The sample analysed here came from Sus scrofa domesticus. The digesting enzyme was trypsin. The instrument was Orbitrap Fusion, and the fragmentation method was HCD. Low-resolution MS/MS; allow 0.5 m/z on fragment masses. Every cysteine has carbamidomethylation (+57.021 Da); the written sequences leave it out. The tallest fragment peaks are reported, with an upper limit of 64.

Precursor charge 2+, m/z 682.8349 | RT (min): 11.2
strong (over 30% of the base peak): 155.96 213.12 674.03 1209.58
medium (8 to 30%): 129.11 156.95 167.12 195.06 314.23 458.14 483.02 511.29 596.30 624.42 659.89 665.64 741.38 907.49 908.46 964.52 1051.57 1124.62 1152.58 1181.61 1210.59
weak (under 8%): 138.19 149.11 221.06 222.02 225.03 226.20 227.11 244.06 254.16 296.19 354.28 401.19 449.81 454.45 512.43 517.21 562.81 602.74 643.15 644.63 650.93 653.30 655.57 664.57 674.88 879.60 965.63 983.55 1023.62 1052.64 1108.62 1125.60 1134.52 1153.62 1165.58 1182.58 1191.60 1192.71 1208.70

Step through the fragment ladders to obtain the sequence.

At charge 2+, a precursor m/z of 682.8349 gives a neutral mass of 1363.655 Da.

y series | from C-terminus | start H2O + H+ (19.018):
y1 155.96: +136.94 = H
y2 213.12: +57.16 = G
y3 314.23: +101.11 = T
y4 401.19: +86.96 = S
y5 458.14: +56.95 = G
y? 741.38: +283.24 = perhaps P + W (order unknown)
y? 983.55: +242.17 = perhaps E + L/I, or K/Q + N (order unknown)
y? 1208.70: +225.15 = perhaps K/Q + P (order unknown)
What remains between the final y ion and the whole peptide (MH+)? 155.96 = R

b ions: N-terminus first, starting mass one proton (1.007):
b2 254.16: +253.15 = perhaps P + R (order unknown)
b? 511.29: +257.13 = perhaps A + W, or C(+57.02) + P, or E + K/Q, or R + T (order unknown)
b? 624.42: +113.13 = L/I
b? 907.49: +283.07 = perhaps P + W (order unknown)
b? 964.52: +57.03 = G
b? 1051.57: +87.05 = S
b? 1152.58: +101.01 = T
b? 1209.58: +57.00 = G
Interval from the last b ion to the full peptide (MH+ less H2O): 137.07 = H

Between the cleavages of b 254.16 and y 1208.70, by the precursor mass: 97.19 = P
Between the cleavages of b 254.16 and y 983.55, by the precursor mass: 127.96 = perhaps K/Q, or A + G (order unknown)
Between the cleavages of b 511.29 and y 983.55, by the precursor mass: 129.17 = E

What the steps support is RP[127.96 Da]EL[283.07 Da]GSTGH; they leave the rest open. Read L as L or I.

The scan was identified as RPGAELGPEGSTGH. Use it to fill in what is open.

127.96 Da is GA, whose residues add up to 128.059.
283.07 Da is GPE, whose residues add up to 283.117.
Calculated mass 1363.648 Da; observed 1363.655 Da.

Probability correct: 0.99
Peak identities: 155.96 (y1) | 213.12 (y2) | 314.23 (y3) | 401.19 (y4) | 458.14 (y5) | 741.38 (y8) | 983.55 (y10) | 1208.70 (y13) | 254.16 (b2) | 511.29 (b5) | 624.42 (b6) | 907.49 (b9) | 964.52 (b10) | 483.02 (b10(2+)) | 1051.57 (b11) | 1152.58 (b12) | 1209.58 (b13) | 138.19 (y1-H2O) | 195.06 (y2-H2O) | 296.19 (y3-H2O) | 1134.52 (b12-H2O) | 1191.60 (b13-H2O) | 1192.71 (b13-NH3) | 129.11 (a1) | 354.28 (a4) | 1023.62 (a11) | 1124.62 (a12) | 1181.61 (a13) | 674.03 (precursor-H2O(2+)) | 908.46 (b9 13C) | 965.63 (b10 13C) | 1052.64 (b11 13C) | 1153.62 (b12 13C) | 1210.59 (b13 13C)